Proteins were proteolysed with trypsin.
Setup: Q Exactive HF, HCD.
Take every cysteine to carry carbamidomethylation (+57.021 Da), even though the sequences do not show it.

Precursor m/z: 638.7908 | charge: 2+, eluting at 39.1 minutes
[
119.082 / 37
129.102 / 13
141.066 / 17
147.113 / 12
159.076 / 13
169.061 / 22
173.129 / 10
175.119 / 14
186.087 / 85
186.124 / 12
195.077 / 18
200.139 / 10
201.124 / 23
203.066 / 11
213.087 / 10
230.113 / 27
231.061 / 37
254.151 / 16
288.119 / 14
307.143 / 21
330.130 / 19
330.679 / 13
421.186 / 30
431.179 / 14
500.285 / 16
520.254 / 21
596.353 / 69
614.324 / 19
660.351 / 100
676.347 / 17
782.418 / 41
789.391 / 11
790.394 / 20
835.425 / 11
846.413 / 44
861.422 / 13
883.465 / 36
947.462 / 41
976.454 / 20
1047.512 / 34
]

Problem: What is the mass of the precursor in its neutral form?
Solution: Using (m/z − 1.00728) × 2, the mass is 1275.567 Da.

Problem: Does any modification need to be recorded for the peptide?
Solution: Yes. Reportable: oxidation on M9.

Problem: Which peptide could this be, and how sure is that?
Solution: DDVTGEPLM[+15.9949]QR
How sure: 0.90
Alternative assignments: none found

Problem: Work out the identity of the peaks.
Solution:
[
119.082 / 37 [n/a]
129.102 / 13 [n/a]
141.066 / 17 [n/a]
147.113 / 12 [n/a]
159.076 / 13 [n/a]
169.061 / 22 [n/a]
173.129 / 10 [n/a]
175.119 / 14 [y1+]
186.087 / 85 [n/a]
186.124 / 12 [n/a]
195.077 / 18 [n/a]
200.139 / 10 [n/a]
201.124 / 23 [n/a]
203.066 / 11 [a2+]
213.087 / 10 [n/a]
230.113 / 27 [n/a]
231.061 / 37 [b2+]
254.151 / 16 [n/a]
288.119 / 14 [internal-TGE]
307.143 / 21 [n/a]
330.130 / 19 [b3+]
330.679 / 13 [y5++]
421.186 / 30 [n/a]
431.179 / 14 [b4+]
500.285 / 16 [n/a]
520.254 / 21 [n/a]
596.353 / 69 [y5-CH4SO+]
614.324 / 19 [n/a]
660.351 / 100 [y5+]
676.347 / 17 [n/a]
782.418 / 41 [y7-CH4SO+]
789.391 / 11 [y6+]
790.394 / 20 [n/a]
835.425 / 11 [n/a]
846.413 / 44 [y7+]
861.422 / 13 [n/a]
883.465 / 36 [y8-CH4SO+]
947.462 / 41 [y8+]
976.454 / 20 [n/a]
1047.512 / 34 [n/a]
]
Probable co-eluting peptide: ANIDANGVVNCK (2+), giving y1+ 147.113, b2+ 186.087, y2+ 307.143, y3+ 421.186, y4+ 520.254, y6+ 676.347, y8+ 861.422, y9+ 976.454